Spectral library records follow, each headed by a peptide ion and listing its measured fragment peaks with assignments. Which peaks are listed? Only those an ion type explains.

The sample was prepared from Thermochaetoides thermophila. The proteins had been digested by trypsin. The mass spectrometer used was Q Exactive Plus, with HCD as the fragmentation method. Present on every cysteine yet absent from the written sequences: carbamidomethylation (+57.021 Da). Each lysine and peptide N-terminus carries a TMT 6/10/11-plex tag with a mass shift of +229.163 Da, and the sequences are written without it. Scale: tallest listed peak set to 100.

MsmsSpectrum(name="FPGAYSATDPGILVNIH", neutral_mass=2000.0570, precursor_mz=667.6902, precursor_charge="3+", peaks=[(110.071, 11, "imm H"), (120.080, 6, "imm F"), (136.075, 43, "imm Y"), (155.081, 20, "int(PG)"), (156.076, 31, "y1"), (159.076, 7, "int(SA)"), (230.169, 13, "intact tag"), (268.165, 13, "int(PGI)"), (270.107, 10, "int(DPG)"), (327.202, 12, "int(LVN)"), (377.237, 29, "b1"), (381.249, 12, "int(PGIL)"), (383.203, 21, "y3"), (431.759, 18, "y8++"), (480.316, 8, "int(PGILV)"), (482.271, 20, "y4"), (531.311, 20, "b3"), (574.354, 12, "a4"), (594.359, 11, "int(PGILVN)"), (595.355, 29, "y5"), (602.348, 100, "b4"), (737.418, 10, "a5"), (765.404, 51, "b5"), (834.433, 34, "b6-H2O"), (852.443, 29, "b6"), (862.513, 45, "y8"), (923.479, 15, "b7"), (1024.530, 6, "b8"), (1139.553, 33, "b9")])
Certainty: 0.99